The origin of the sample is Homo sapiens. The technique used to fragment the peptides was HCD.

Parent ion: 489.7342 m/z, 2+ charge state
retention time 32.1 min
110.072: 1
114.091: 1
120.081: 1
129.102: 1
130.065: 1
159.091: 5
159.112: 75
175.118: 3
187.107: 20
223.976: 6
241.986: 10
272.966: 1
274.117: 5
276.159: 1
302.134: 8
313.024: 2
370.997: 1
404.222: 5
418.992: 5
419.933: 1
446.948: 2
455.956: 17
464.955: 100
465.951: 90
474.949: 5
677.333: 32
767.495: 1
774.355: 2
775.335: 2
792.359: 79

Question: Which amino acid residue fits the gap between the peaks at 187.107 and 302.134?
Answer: Subtraction gives 115.027, which matches the residue mass of aspartate (D) (115.027).

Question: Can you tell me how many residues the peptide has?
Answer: The peptide is 8 residues long.

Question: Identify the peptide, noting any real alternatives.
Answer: SVDWSQTR (0.95)

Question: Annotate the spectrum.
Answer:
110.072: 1 [?]
114.091: 1 [?]
120.081: 1 [?]
129.102: 1 [?]
130.065: 1 [?]
159.091: 5 [W immonium]
159.112: 75 [a2+]
175.118: 3 [y1+]
187.107: 20 [b2+]
223.976: 6 [?]
241.986: 10 [?]
272.966: 1 [?]
274.117: 5 [WS internal]
276.159: 1 [?]
302.134: 8 [b3+]
313.024: 2 [?]
370.997: 1 [?]
404.222: 5 [y3+]
418.992: 5 [?]
419.933: 1 [?]
446.948: 2 [?]
455.956: 17 [?]
464.955: 100 [?]
465.951: 90 [?]
474.949: 5 [?]
677.333: 32 [y5+]
767.495: 1 [?]
774.355: 2 [y6-H2O+]
775.335: 2 [y6-NH3+]
792.359: 79 [y6+]

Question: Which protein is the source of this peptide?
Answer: Peroxisomal targeting signal 2 receptor (PEX7, O00628), residues 116 to 123.

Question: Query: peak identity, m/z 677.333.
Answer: At m/z 677.333: y5+, corresponding to the last 5 residues (WSQTR), charge 1+.

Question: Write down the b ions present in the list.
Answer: b2 and b3.